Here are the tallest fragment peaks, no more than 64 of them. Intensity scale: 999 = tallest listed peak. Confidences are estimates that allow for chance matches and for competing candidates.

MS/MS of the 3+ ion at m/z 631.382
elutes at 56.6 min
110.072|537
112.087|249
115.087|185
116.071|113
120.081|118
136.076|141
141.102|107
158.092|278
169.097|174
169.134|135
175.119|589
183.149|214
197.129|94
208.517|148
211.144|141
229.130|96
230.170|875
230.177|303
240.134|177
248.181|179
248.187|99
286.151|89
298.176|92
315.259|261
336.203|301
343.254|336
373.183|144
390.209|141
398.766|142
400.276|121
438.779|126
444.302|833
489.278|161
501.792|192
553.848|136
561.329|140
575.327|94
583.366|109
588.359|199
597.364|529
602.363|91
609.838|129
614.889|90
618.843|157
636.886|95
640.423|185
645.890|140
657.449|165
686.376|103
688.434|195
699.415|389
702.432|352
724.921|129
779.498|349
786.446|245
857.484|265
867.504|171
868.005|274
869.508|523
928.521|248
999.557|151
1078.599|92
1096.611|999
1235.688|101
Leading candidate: [TMT6plex]-LTPVRPAAASPIVSGAR (0.99)
Molecular formula: C81[13C]4H147N24[15N]O23
Cleavages seen: 13 of 16
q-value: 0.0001
Residues the ladder does not order: P3-V4, S14-A16
Interpreted peaks: imm. R-NH3 112.09 | internal-PA-CO 141.10 | y1-NH3 158.09 | internal-PA 169.10 | internal-PV-CO 169.13 | y1 175.12 | internal-PI-CO 183.15 | internal-PV 197.13 | internal-PI 211.14 | y2-NH3 229.13 | cleaved tag 230.17 | internal-PAA 240.13 | y3-NH3 286.15 | internal-TPV 298.18 | a1 315.26 | b1 343.25 | y4-NH3 373.18 | y4 390.21 | b5(2+) 398.77 | b6-NH3(2+) 438.78 | b2 444.30 | y5 489.28 | b9(2+) 553.85 | b10-H2O(2+) 588.36 | b10(2+) 597.36 | y6 602.36 | b11-H2O(2+) 636.89 | b4 640.42 | b11(2+) 645.89 | y7 699.42 | b12(2+) 702.43 | y15(2+) 724.92 | b5-NH3 779.50 | y8 786.45 | y9 857.48 | y10 928.52 | y11 999.56 | y12-H2O 1078.60 | y12 1096.61 | y13-NH3 1235.69

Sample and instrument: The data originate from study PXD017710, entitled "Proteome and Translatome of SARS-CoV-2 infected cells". Organism of origin: Homo sapiens. Sample details: run type: fraction series; material: cells; fraction: 8. The protein sample was treated with trypsin for digestion. Instrument = Q Exactive HF; fragmentation = HCD.